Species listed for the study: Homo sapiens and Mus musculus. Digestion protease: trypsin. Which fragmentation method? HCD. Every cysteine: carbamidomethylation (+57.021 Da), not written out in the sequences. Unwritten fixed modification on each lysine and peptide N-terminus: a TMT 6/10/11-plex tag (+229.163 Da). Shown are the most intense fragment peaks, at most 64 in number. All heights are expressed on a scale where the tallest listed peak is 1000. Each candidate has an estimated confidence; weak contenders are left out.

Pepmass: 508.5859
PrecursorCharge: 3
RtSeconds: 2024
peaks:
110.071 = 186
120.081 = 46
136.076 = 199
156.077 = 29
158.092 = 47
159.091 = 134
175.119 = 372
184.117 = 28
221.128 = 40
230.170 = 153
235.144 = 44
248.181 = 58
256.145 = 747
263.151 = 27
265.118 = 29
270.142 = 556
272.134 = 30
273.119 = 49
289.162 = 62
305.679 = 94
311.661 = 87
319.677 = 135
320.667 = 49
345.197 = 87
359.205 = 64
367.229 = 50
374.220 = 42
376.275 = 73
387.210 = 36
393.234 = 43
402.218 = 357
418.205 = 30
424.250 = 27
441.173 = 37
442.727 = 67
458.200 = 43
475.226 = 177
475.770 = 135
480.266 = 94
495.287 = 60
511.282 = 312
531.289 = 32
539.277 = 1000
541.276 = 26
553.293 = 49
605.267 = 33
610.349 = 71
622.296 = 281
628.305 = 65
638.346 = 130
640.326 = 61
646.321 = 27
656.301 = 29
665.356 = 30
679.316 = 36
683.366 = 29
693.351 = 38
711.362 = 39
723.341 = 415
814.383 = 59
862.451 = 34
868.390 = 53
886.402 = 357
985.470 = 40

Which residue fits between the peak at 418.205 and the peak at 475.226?
A residue mass of 57.021, that of glycine (G), matches the observed gap of 57.021.

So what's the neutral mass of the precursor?
1522.736 Da, where the mass equals 3 times (m/z − 1.00728).

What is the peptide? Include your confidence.
DGHVYTFGQDR 99%

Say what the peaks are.
y1 (175.119), y3 (418.205), y4 (475.226), y5 (622.296), y6 (723.341), y7 (886.402), y8 (985.470), b1 (345.197), b2 (402.218), b3 (539.277), b3++ (270.142), b4 (638.346), b4++ (319.677), y1-NH3 (158.092), y2-H2O (272.134), y2-NH3 (273.119), y4-NH3 (458.200), y5-NH3 (605.267), y7-H2O (868.390), b6-H2O++ (442.727), a2 (374.220), a3 (511.282), a4 (610.349), YT internal (265.118), Imm-H (110.071), Imm-F (120.081), Imm-Y (136.076), tag ion (230.170)

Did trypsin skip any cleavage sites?
No, none.

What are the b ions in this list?
b1, b2, b3 and b4.